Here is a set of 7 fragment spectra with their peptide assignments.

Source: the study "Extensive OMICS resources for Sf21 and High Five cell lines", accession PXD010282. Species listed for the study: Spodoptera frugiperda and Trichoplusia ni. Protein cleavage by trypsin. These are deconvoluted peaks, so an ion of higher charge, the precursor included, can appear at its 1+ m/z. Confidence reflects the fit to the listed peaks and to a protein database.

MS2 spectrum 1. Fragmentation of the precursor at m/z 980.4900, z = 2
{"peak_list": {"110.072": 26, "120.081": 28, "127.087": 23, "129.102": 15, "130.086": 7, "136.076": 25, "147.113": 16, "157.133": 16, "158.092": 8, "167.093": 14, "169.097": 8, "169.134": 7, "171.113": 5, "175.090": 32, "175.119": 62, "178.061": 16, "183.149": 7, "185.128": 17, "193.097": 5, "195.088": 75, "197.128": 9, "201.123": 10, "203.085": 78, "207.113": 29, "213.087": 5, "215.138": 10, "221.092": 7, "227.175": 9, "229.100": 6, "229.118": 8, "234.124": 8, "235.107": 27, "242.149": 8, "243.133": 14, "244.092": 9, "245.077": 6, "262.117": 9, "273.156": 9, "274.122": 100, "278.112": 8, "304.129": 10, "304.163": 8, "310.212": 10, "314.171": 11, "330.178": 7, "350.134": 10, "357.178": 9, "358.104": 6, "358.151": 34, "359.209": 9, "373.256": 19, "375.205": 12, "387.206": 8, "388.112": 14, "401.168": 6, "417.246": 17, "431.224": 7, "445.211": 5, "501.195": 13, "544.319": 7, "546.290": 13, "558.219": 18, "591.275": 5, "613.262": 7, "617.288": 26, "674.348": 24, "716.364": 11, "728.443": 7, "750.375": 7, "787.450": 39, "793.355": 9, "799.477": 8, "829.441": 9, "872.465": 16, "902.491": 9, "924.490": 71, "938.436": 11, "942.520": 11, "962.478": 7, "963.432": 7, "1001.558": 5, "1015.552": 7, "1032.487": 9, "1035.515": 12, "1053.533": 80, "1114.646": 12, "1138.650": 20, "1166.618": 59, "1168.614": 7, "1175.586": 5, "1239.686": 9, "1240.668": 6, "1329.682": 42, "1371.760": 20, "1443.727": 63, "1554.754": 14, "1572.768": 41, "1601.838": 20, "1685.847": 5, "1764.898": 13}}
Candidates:
#1 AMALENYIEHLQELER with an M+1 precursor, probability 0.99
PTMs: none
Neutral mass: 1958.965 Da (M+1 peak)
Order not fixed by the main ion series: A1-M2, H10-L11
Fragment ions:
mz,ion
175.12,y1
304.16,y2
417.25,y3
546.29,y4
674.35,y5
924.49,y7
1053.53,y8
1166.62,y9
1329.68,y10
1443.73,y11
1572.77,y12
1685.85,y13
203.09,b2
274.12,b3
387.21,b4
793.36,b7
158.09,y1-NH3
1035.52,y8-H2O
1554.75,y12-H2O
613.26,b6-NH3
175.09,a2
359.21,a4
157.13,int AL-CO
185.13,int AL
215.14,int LE-CO
242.15,int LQ
243.13,int LE
244.09,int EN
278.11,int NY
314.17,int ALE
357.18,int LEN
445.21,int MALE
110.07,imm. H
136.08,imm. Y

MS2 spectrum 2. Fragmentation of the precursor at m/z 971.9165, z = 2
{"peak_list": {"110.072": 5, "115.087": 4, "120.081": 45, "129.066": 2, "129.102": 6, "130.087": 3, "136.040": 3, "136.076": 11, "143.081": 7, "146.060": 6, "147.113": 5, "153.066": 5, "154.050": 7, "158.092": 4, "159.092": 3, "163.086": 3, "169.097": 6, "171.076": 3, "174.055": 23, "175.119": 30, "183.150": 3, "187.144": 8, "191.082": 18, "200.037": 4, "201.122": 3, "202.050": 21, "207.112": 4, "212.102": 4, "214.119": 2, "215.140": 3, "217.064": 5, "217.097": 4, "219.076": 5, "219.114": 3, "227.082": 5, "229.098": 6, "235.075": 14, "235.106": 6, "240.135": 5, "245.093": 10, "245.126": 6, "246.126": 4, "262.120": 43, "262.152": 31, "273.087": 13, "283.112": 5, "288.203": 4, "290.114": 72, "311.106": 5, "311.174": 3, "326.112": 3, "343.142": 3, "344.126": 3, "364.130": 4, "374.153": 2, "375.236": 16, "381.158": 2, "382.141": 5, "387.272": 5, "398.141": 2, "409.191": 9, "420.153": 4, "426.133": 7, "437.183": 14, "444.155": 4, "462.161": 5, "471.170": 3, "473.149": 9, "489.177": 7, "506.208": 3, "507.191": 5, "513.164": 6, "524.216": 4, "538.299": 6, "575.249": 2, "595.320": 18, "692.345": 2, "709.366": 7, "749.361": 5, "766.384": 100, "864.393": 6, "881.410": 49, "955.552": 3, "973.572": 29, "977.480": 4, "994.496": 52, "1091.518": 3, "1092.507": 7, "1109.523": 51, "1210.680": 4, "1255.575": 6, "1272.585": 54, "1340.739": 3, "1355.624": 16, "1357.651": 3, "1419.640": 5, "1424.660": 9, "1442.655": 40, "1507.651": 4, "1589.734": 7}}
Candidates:
#1 W[Dioxidation]AFSM[Oxidation]YDLDGNGYISR, probability 0.90
PTMs: dioxidation on W1 and oxidation on M5
Protein's organism: Spodoptera frugiperda
Neutral mass: 1941.818 Da
Order not fixed by the main ion series: W1-A2
Fragment ions:
mz,ion
175.12,y1
262.15,y2
375.24,y3
538.30,y4
595.32,y5
709.37,y6
766.38,y7
881.41,y8
994.50,y9
1109.52,y10
1272.59,y11
290.11,b2
437.18,b3
524.22,b4
158.09,y1-NH3
245.13,y2-NH3
749.36,y7-NH3
864.39,y8-NH3
1091.52,y10-H2O
1355.62,y12-CH4SO
1442.66,y13-CH4SO
1589.73,y14-CH4SO
506.21,b4-H2O
191.08,a1
262.12,a2
409.19,a3
201.12,int IS
207.11,int FS-CO
217.06,int SM[Oxidation]-H2O
217.10,int FS-H2O
219.11,int AF
235.08,int SM[Oxidation]
235.11,int FS
283.11,int M[Oxidation]Y-CO
311.11,int M[Oxidation]Y
364.13,int FSM[Oxidation]-H2O
382.14,int FSM[Oxidation]
398.14,int SM[Oxidation]Y
426.13,int M[Oxidation]YD
513.16,int SM[Oxidation]YD
120.08,imm. F
136.08,imm. Y
159.09,imm. W

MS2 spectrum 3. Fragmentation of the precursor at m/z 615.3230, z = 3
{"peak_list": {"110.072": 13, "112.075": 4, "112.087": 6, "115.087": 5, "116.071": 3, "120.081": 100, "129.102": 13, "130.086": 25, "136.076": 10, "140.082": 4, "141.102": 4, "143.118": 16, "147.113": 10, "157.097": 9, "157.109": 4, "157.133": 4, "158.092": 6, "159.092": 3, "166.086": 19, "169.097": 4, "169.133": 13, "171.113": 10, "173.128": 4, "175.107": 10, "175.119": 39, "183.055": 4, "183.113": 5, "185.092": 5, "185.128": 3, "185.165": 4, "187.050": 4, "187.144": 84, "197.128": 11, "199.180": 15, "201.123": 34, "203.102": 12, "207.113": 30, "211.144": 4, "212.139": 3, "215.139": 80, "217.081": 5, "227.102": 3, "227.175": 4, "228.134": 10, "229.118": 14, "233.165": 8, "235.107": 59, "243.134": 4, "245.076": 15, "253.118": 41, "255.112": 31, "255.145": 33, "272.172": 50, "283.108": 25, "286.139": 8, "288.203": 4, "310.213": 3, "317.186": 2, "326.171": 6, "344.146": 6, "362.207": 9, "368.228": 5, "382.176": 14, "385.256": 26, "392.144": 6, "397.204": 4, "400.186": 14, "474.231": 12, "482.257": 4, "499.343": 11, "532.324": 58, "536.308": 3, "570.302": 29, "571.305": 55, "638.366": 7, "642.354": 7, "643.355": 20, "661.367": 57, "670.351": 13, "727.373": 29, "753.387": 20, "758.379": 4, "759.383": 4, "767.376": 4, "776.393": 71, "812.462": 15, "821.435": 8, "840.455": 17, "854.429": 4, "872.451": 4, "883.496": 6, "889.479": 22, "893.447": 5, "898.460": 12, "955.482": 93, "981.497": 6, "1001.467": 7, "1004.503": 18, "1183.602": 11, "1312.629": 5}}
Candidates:
#1 TTDRPVGLDLDEFLPR, probability 0.99
PTMs: none
Neutral mass: 1842.947 Da
Order not fixed by the main ion series: D3-R4, P5-V6
Fragment ions:
mz,ion
175.12,y1
272.17,y2
385.26,y3
532.32,y4
661.37,y5
776.39,y6
889.48,y7
1004.50,y8
821.44,y14^2+
203.10,b2
474.23,b4
670.35,b6
727.37,b7
840.46,b8
955.48,b9
1183.60,b11
1312.63,b12
157.11,y1-H2O
158.09,y1-NH3
255.15,y2-NH3
368.23,y3-NH3
643.36,y5-H2O
758.38,y6-H2O
872.45,y7-NH3
185.09,b2-H2O
175.11,a2
642.35,a6
812.46,a8
129.10,int VG-CO
143.12,int GL-CO
157.10,int VG
169.13,int PV-CO
171.11,int GL
197.13,int PV
201.12,int LD-CO
211.14,int LP
217.08,int TD
229.12,int LD
245.08,int DE
286.14,int GLD
344.15,int DLD
392.14,int DEF
482.26,int PVGLD
112.09,imm. R-NH3
120.08,imm. F

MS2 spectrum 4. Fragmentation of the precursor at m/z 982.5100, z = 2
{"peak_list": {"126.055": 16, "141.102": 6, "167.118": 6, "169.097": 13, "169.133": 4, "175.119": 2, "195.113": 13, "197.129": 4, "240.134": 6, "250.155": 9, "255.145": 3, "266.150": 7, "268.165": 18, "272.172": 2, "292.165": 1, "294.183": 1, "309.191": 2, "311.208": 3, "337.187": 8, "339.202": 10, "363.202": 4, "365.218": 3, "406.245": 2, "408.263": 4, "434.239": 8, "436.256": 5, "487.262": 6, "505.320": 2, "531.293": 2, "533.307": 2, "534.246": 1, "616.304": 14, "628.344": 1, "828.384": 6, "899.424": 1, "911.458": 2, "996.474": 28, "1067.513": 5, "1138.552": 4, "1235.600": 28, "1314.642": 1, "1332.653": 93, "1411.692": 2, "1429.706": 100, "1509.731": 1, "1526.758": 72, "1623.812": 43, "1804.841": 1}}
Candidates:
#1 APVAPPPPPAAPAPDEGSAPR with an M+2 precursor, probability 0.99
PTMs: none
Neutral mass: 1963.005 Da (M+2 peak)
Order not fixed by the main ion series: A1-P2, P14-D15, G17-A19
Fragment ions:
mz,ion
175.12,y1
272.17,y2
487.26,y5
616.30,y6
828.38,y8
899.42,y9
996.47,y10
1067.51,y11
1138.55,y12
1235.60,y13
1332.65,y14
1429.71,y15
1526.76,y16
1623.81,y17
169.10,b2
268.17,b3
339.20,b4
436.26,b5
533.31,b6
255.15,y2-NH3
1314.64,y14-H2O
1411.69,y15-H2O
1509.73,y16-NH3
250.16,b3-H2O
141.10,a2
311.21,a4
408.26,a5
167.12,int PP-CO
169.13,int PV-CO
195.11,int PP
197.13,int PV
240.13,int PAA
266.15,int APP
292.17,int PPP
337.19,int PPAA
363.20,int APPP
365.22,int PVAP
434.24,int PPPAA
531.29,int PPPPAA

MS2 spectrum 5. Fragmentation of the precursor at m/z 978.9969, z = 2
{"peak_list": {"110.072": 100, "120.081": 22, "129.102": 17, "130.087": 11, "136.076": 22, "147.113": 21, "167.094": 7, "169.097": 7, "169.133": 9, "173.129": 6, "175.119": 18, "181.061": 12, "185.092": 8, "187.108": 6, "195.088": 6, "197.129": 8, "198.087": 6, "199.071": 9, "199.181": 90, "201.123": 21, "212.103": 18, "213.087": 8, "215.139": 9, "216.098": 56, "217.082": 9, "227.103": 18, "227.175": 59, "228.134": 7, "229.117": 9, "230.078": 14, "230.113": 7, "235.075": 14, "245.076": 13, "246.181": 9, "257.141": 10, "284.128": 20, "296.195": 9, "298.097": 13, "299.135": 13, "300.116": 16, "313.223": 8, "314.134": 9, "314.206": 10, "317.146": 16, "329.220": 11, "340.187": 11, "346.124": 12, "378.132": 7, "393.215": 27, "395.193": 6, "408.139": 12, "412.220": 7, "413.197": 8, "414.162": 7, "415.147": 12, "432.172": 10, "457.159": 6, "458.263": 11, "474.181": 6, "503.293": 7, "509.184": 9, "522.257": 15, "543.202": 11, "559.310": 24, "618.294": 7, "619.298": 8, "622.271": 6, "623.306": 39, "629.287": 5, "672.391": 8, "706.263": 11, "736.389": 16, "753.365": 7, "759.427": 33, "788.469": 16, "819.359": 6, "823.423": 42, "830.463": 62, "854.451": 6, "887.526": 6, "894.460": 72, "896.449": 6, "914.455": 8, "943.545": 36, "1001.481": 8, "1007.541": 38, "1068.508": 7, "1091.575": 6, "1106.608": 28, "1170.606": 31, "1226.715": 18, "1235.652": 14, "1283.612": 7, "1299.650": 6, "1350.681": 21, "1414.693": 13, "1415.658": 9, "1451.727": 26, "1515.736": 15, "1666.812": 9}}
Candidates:
#1 LLSQTDEYIASLTEM[Oxidation]VK, probability 0.99
PTMs: oxidation on M15
Neutral mass: 1955.979 Da
Order not fixed by the main ion series: T5-D6
Fragment ions:
mz,ion
147.11,y1
246.18,y2
393.22,y3
522.26,y4
623.31,y5
736.39,y6
823.42,y7
894.46,y8
1007.54,y9
1170.61,y10
1299.65,y11
1515.74,y13
227.18,b2
314.21,b3
129.10,y1-H2O
130.09,y1-NH3
329.22,y3-CH4SO
458.26,y4-CH4SO
559.31,y5-CH4SO
672.39,y6-CH4SO
759.43,y7-CH4SO
830.46,y8-CH4SO
943.55,y9-CH4SO
1106.61,y10-CH4SO
1235.65,y11-CH4SO
1350.68,y12-CH4SO
1451.73,y13-CH4SO
1666.81,y15-CH4SO
296.20,b3-H2O
199.18,a2
299.14,int SQT-H2O
317.15,int SQT
346.12,int TDE
378.13,int TEM[Oxidation]
408.14,int DEY
432.17,int SQTD
474.18,int QTDE
509.18,int TDEY
136.08,imm. Y

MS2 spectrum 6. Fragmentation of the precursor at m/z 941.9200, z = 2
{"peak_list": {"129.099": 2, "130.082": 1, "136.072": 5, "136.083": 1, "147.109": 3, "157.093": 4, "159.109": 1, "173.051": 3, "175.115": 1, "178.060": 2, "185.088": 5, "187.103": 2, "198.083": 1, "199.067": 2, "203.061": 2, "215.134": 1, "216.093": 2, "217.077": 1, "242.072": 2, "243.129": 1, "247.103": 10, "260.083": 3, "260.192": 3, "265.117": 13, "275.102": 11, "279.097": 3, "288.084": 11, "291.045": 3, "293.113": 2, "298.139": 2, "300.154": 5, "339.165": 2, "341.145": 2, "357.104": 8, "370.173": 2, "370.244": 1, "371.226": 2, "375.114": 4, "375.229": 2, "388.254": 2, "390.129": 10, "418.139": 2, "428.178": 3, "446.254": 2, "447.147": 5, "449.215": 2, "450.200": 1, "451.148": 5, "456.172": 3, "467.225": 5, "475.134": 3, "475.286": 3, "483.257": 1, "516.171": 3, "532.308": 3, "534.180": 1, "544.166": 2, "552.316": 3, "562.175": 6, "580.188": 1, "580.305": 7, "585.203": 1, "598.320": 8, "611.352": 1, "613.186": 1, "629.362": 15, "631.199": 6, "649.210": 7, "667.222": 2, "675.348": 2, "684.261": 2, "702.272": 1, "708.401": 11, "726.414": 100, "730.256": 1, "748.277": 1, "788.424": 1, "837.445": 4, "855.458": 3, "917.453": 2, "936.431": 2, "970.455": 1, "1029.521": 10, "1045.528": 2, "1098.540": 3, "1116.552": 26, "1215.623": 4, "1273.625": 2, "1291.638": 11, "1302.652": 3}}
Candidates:
#1 EYDGDSVSSSEPPGSQLK with an M+1 precursor, probability 0.99
PTMs: none
Neutral mass: 1881.825 Da (M+1 peak)
Order not fixed by the main ion series: E1-Y2, D3-D5, Q16-K18
Fragment ions:
mz,ion
388.25,y3
475.29,y4
532.31,y5
629.36,y6
726.41,y7
855.46,y8
1029.52,y10
1116.55,y11
1215.62,y12
1302.65,y13
293.11,b2
580.19,b5
667.22,b6
370.24,y3-H2O
371.23,y3-NH3
611.35,y6-H2O
708.40,y7-H2O
837.45,y8-H2O
1098.54,y11-H2O
275.10,b2-H2O
390.13,b3-H2O
447.15,b4-H2O
562.18,b5-H2O
649.21,b6-H2O
748.28,b7-H2O
265.12,a2
279.10,int YD
288.08,int DGD
339.17,int PPGS
370.17,int PGSQ
375.11,int DGDS
451.15,int YDGD
467.23,int PPGSQ
483.26,int PGSQL
580.31,int PPGSQL

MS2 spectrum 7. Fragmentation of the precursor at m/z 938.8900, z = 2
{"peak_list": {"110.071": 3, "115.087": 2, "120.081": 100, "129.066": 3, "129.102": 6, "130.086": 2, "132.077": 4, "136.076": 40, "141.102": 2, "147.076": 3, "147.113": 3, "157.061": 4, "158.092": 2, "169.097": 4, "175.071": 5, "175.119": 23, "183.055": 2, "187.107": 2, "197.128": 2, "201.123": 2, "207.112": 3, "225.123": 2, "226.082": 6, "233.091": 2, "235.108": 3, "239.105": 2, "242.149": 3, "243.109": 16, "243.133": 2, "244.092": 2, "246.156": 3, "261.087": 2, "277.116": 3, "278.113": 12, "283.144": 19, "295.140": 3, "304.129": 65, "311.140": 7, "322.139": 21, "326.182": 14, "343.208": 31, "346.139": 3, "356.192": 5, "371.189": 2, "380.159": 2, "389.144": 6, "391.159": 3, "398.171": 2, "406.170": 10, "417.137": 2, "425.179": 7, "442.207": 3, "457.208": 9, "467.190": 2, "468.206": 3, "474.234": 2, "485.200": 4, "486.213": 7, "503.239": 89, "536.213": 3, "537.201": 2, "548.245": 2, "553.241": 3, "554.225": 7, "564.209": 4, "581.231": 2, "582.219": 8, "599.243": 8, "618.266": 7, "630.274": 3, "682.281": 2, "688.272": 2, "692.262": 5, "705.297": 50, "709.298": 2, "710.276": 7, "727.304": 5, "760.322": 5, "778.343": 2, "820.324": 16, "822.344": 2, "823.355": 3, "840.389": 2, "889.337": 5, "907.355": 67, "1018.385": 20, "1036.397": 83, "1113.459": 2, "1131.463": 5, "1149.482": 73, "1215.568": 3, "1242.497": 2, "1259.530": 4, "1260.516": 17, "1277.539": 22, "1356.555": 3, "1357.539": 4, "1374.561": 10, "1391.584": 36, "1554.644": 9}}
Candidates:
#1 SSFYNQLESDSDC[Carbamidomethyl]PAR with an M+1 precursor, probability 0.90
PTMs: carbamidomethylation on C13
Protein's organism: Spodoptera frugiperda
Neutral mass: 1875.765 Da (M+1 peak)
Order not fixed by the main ion series: none
Fragment ions:
mz,ion
175.12,y1
246.16,y2
343.21,y3
503.24,y4
618.27,y5
705.30,y6
820.32,y7
907.36,y8
1036.40,y9
1149.48,y10
1277.54,y11
1391.58,y12
1554.64,y13
175.07,b2
322.14,b3
485.20,b4
599.24,b5
727.30,b6
840.39,b7
158.09,y1-NH3
326.18,y3-NH3
486.21,y4-NH3
688.27,y6-NH3
889.34,y8-H2O
1018.39,y9-H2O
1131.46,y10-H2O
1259.53,y11-H2O
1260.52,y11-NH3
630.27,y11-H2O^2+
1374.56,y12-NH3
157.06,b2-H2O
304.13,b3-H2O
467.19,b4-H2O
581.23,b5-H2O
582.22,b5-NH3
709.30,b6-H2O
710.28,b6-NH3
823.36,b7-NH3
147.08,a2
457.21,a4
141.10,int PA-CO
169.10,int PA
207.11,int SF-CO
225.12,int LE-H2O
235.11,int SF
242.15,int QL
243.11,int NQ
243.13,int LE
278.11,int YN
283.14,int FY-CO
311.14,int FY
356.19,int NQL
371.19,int QLE
380.16,int SFY-H2O
398.17,int SFY
406.17,int YNQ
425.18,int FYN
553.24,int FYNQ
120.08,imm. F
136.08,imm. Y